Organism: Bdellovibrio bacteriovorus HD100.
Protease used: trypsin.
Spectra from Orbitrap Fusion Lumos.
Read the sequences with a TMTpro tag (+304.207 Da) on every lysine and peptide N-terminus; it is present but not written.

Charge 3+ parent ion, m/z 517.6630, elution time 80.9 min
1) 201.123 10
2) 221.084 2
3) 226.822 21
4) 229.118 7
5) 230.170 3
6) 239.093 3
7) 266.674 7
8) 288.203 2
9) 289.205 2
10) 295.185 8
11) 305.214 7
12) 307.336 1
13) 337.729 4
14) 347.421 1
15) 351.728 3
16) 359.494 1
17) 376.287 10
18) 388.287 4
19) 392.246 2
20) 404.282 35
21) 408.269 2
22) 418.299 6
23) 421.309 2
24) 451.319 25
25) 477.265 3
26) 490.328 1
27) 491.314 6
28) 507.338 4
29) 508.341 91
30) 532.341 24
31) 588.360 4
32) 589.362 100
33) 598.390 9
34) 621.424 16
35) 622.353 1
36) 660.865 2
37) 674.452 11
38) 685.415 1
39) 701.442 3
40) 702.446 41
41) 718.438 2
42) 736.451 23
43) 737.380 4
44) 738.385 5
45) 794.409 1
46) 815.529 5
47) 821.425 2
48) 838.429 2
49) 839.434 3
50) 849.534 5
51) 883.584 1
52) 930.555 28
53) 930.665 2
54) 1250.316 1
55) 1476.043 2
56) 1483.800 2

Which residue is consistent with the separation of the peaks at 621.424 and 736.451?
The step is 115.027; aspartate (D) has residue mass 115.027 and matches it.

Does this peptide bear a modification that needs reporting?
No modification to report.

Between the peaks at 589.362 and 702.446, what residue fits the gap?
They sit 113.084 apart, and that matches leucine or isoleucine (L/I) (residue mass 113.084).

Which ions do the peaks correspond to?
451.319 y1 +K, 508.341 y2 +G, 621.424 y3 +L, 736.451 y4 +D, 849.534 y5 +L, 404.282 b1 +V, 532.341 b2 +Q, 589.362 b3 +G, 702.446 b4 +I, 815.529 b5 +L, 930.555 b6 +D, 490.328 y2-H2O, 491.314 y2-NH3, 718.438 y4-H2O, 685.415 b4-NH3, 376.287 a1, 674.452 a4, 201.123 int LD-CO, 229.118 int LD, 305.214 cleaved tag

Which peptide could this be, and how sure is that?
VQGILDLGK 99%